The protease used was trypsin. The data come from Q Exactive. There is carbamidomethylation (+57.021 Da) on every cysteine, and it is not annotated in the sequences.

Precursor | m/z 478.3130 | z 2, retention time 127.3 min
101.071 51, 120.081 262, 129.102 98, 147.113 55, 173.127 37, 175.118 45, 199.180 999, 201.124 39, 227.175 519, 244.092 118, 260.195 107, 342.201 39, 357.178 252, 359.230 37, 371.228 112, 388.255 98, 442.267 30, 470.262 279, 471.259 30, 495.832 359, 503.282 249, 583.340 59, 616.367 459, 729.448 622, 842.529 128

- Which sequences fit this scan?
  LLILDQIK
Probability: 0.99

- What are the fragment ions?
  101.071: immonium Q
129.102: y1-H2O
147.113: y1
199.180: a2
227.175: b2
244.092: internal DQ
260.195: y2
342.201: internal ILD
357.178: internal LDQ
371.228: y3-NH3
388.255: y3
470.262: internal ILDQ
503.282: y4
616.367: y5
729.448: y6
842.529: y7

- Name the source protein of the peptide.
  SAM domain family protein (SHCRBa_166_F02_F_80, A0A059Q357, Saccharum hybrid), residues 254 to 261 (not unique: other genes encoding it, 2).

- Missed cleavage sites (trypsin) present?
  No, none.

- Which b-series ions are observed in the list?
  b2.

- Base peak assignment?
  m/z 199.180: a2, the first 2 residues (LL), charge 1+, minus CO.